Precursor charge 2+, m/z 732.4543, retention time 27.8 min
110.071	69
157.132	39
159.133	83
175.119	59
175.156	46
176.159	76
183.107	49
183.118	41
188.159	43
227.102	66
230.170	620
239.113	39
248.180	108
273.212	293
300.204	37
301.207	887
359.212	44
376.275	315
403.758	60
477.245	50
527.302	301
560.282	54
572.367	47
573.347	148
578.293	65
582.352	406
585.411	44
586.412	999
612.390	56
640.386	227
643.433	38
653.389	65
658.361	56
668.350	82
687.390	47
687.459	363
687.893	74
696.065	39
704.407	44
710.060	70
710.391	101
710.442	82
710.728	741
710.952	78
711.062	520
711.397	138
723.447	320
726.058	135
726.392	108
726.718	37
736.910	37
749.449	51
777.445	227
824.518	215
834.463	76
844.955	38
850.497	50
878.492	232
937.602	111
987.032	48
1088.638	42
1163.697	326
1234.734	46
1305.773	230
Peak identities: 376.275 = y1; 586.412 = y3; 687.459 = y4; 824.518 = y5; 937.602 = y6; 1163.697 = y8; 582.352 = y8++; 301.207 = b1; 527.302 = b3; 640.386 = b4; 777.445 = b5; 878.492 = b6; 1088.638 = b8; 403.758 = y5-H2O++; 573.347 = y8-H2O++; 273.212 = a1; 612.390 = a4; 749.449 = a5; 850.497 = a6; 723.447 = p-H2O++; 227.102 = int(PE); 239.113 = int(HT); 477.245 = int(PEIH); 578.293 = int(PEIHT); 110.071 = H immonium; 230.170 = whole tag
Potential peptides:
1. (+229.16)-APEIHTPLK(+229.16) 0.99
PTMs: a TMT 6/10/11-plex tag on the N-terminus and a TMT 6/10/11-plex tag on K9
Chemical formula: C62[13C]8H116N14[15N]2O17
Calculated mass: 1462.8913 Da
Mass error: +1.8 ppm
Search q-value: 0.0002
Protein match: DUF169 domain-containing protein (DQK91_10965, A0A6P1ZIZ5)
Protein's organism: Oceanidesulfovibrio marinus

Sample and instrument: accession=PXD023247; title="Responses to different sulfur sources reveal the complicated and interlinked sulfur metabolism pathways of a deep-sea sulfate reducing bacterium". Sample from Oceanidesulfovibrio marinus. Sample conditions: run type: fraction series; strain: CS1; material: cells. Enzyme used for proteolysis: trypsin. MS instrument: Q Exactive Plus | fragmentation: HCD.